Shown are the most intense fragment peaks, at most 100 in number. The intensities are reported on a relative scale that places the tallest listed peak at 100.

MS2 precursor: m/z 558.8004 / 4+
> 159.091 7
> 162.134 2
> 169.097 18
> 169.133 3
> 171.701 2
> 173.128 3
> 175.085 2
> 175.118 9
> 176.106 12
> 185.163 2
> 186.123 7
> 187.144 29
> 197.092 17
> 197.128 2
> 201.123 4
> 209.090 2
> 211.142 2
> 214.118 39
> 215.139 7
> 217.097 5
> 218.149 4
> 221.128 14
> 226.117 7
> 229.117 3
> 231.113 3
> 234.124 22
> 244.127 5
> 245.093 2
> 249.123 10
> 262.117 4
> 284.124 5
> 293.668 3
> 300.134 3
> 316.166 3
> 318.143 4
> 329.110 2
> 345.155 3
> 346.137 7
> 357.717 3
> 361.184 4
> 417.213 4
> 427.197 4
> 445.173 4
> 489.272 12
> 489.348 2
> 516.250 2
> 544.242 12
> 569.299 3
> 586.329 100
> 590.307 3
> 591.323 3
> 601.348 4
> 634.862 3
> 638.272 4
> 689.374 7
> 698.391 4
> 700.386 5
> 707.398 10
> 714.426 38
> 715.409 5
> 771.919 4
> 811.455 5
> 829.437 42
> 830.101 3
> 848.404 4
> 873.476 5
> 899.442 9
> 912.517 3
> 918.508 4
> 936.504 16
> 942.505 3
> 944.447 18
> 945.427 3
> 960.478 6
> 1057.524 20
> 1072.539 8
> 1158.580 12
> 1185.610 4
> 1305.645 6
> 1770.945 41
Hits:
- VNFTIDEIRALMDKPTNVR (99%)
Precursor error: -0.3 ppm; Intensity explained: 64%; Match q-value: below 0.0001; Taxon: Sordaria macrospora; Neutral mass: 2231.172 Da
Assigned peaks:
y1+ 175.118
y4+ 489.272
y5+ 586.329
y5++ 293.668
y6+ 714.426
y6++ 357.717
y7+ 829.437
y8+ 960.478
y12++ 707.398
y13++ 771.919
y15+ 1770.945
y16++ 936.504
b2+ 214.118
b3+ 361.184
y5-NH3+ 569.299
y7-H2O+ 811.455
y12-H2O++ 698.391
b2-NH3+ 197.092
a2+ 186.123
int. TI-CO 187.144
int. TI-H2O 197.128
int. ID-CO 201.123
int. TI 215.139
int. FT-CO 221.128
int. ID 229.117
int. FT-H2O 231.113
int. NF-CO 234.124
int. DK 244.127
int. FT 249.123
int. NF 262.117
int. ALM 316.166

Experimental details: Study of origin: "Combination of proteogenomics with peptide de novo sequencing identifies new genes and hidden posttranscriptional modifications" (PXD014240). The sample was obtained from Sordaria macrospora. Sample conditions: strain: R19027 (wild type); genotype: wild type; genome: PRJNA391581; material: mycelium; time: 7 days; medium: BMM liquid medium; method: trypsin digestion, pH 8. The proteins had been digested by trypsin.